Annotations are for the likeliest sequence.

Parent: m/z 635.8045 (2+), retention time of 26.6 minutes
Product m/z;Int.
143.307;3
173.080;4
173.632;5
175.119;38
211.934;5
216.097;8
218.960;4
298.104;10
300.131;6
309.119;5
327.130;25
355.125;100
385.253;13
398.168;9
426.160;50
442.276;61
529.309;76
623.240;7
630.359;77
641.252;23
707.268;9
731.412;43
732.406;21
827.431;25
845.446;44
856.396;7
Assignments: y1 = 175.119 | y3 = 385.253 | y4 = 442.276 | y5 = 529.309 | y6 = 630.359 | y7 = 731.412 | y8 = 845.446 | b3 = 298.104 | b4 = 355.125 | b5 = 426.160 | b7 = 641.252 | y8-H2O = 827.431 | b7-H2O = 623.240 | a4 = 327.130 | a5 = 398.168 | internal-NT = 216.097 | internal-GGAN = 300.131
Top hit: [Gln->pyro-Glu]-QEGGANTTSGPIR, probability 0.99
PTMs: cyclisation to pyroglutamate on the N-terminus | Theoretical neutral mass: 1269.5949 Da | Mass error: -0.4 ppm | Protein: CD44 antigen (CD44, P16070) | Position in protein: 631-643 | Organism: Homo sapiens | Measured neutral mass: 1269.594 Da | Order taken from the database: Q1-G3, P11-I12

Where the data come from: The sample under study is from Homo sapiens. The technique used to fragment the peptides was HCD.